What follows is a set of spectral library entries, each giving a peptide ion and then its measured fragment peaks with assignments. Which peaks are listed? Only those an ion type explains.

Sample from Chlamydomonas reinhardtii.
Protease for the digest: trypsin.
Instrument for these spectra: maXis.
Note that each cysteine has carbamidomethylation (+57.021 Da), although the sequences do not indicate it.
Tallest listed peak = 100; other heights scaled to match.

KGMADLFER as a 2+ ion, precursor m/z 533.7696
mz:158.094 int:33 y1-NH3
mz:175.118 int:79 y1
mz:564.312 int:100 y4
mz:679.339 int:23 y5
mz:750.377 int:31 y6
mz:881.425 int:25 y7
mz:938.441 int:87 y8
Match probability: 0.99

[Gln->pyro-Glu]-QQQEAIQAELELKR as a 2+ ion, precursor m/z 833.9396
mz:212.103 int:51 a2
mz:240.097 int:64 b2
mz:368.155 int:71 b3
mz:416.296 int:48 y3
mz:497.198 int:84 b4
mz:551.209 int:35 b5-NH3
mz:658.421 int:53 y5
mz:858.511 int:49 y7
mz:986.566 int:100 y8
mz:1099.637 int:65 y9
Match probability: 0.99

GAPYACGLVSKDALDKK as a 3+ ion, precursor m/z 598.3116
mz:129.102 int:21 y1-H2O
mz:130.087 int:6 y1-NH3
mz:136.077 int:11 Y immonium
mz:147.112 int:12 y1
mz:226.115 int:8 b3
mz:257.195 int:6 y2-H2O
mz:258.179 int:4 y2-NH3
mz:275.207 int:43 y2
mz:289.096 int:5 ACG internal
mz:331.140 int:14 CGL internal
mz:332.159 int:20 APY internal
mz:390.233 int:9 y3
mz:402.182 int:9 ACGL internal
mz:409.240 int:4 y7^2
mz:549.210 int:8 PYACG internal
mz:555.624 int:100 y15^3
mz:574.356 int:16 y5
mz:587.337 int:6 y11^2
mz:662.291 int:23 PYACGL internal
mz:667.353 int:8 y12^2
mz:671.369 int:5 y6-H2O
mz:689.377 int:18 y6
mz:694.373 int:4 y13-NH3^2
mz:702.875 int:39 y13^2
mz:784.419 int:16 y14^2
mz:832.930 int:28 y15^2
mz:904.505 int:17 y8
mz:1003.574 int:16 y9
mz:1173.683 int:5 y11
mz:1174.688 int:5 y11 M+1
Match probability: 0.99